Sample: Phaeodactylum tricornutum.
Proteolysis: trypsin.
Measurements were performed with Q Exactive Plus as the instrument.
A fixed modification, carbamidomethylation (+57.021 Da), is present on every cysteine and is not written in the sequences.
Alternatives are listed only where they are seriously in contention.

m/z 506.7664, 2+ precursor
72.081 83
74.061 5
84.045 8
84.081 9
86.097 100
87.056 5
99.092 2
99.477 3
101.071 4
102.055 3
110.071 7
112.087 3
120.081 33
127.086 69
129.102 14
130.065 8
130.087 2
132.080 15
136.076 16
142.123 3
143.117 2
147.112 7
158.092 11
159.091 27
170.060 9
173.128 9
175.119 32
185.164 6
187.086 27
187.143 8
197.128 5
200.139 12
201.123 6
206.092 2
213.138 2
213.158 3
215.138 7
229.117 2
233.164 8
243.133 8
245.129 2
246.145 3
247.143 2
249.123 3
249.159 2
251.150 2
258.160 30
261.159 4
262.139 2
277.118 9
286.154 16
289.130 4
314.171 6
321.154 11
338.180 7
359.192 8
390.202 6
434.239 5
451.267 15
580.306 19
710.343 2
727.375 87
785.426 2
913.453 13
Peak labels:
175.119	y1+ +R
338.180	y2+ +Y
451.267	y3+ +L
580.306	y4+ +E
727.375	y5+ +F
913.453	y6+ +W
286.154	b2+ +VW
158.092	y1-NH3+
321.154	y2-NH3+
434.239	y3-NH3+
710.343	y5-NH3+
258.160	a2+
215.138	int EL-CO
243.133	int EL
249.123	int FE-CO
277.118	int FE
390.202	int FEL
72.081	imm(V)
84.045	imm(E-H2O)
86.097	imm(L/I)
102.055	imm(E)
112.087	imm(R-NH3)
120.081	imm(F)
136.076	imm(Y)
159.091	imm(W)
Putative peptide: VWFELYR, probability 99%
Modified residues: none | Molecular formula: C51H69N11O11 | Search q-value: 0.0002 | Protein match: EndoU domain-containing protein (PHATRDRAFT_50299, B7GDM1) | Protein positions: 200-206 | Measured neutral mass: 1011.518 Da | Order not shown by the fragments: none